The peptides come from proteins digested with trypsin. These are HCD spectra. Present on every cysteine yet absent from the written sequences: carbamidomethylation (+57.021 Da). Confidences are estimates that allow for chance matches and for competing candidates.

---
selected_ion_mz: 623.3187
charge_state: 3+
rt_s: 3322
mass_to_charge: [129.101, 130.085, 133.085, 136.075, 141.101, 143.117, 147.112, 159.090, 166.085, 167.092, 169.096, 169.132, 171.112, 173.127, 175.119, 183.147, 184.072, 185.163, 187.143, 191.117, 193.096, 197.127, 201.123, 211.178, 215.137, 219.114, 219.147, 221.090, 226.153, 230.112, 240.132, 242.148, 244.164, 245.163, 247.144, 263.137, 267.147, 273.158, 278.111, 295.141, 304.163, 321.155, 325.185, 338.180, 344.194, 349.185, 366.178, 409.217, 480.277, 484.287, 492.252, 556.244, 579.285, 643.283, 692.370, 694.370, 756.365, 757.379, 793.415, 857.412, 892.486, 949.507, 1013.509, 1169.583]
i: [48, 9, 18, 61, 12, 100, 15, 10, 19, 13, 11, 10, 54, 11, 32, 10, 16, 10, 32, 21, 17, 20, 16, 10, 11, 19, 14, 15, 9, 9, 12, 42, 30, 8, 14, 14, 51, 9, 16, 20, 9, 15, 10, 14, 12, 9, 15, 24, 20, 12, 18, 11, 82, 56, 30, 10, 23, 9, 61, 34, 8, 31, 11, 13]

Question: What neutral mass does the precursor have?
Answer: The value is 1866.934 Da, the product of (m/z − 1.00728) and 3.

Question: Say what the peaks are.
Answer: 175.119: y1, 338.180: y2, 409.217: y3, 643.283: y5, 756.365: y6, 857.412: y7, 1013.509: y9, 171.112: b2, 242.148: b3, 692.370: b7, 321.155: y2-NH3, 492.252: y4-CH4SO, 579.285: y5-CH4SO, 793.415: y7-CH4SO, 892.486: y8-CH4SO, 949.507: y9-CH4SO, 1169.583: y11-CH4SO, 143.117: a2, 278.111: internal-GYG, 304.163: internal-FVG, 366.178: internal-AFF, 136.075: imm Y

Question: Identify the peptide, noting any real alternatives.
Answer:
* GLAFFVGYGVTLSM[Oxidation]AYR [confident, 99%]

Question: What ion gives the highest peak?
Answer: Ion: a2. m/z: 143.117. Corresponds to the first 2 residues (GL), charge 1+, minus CO.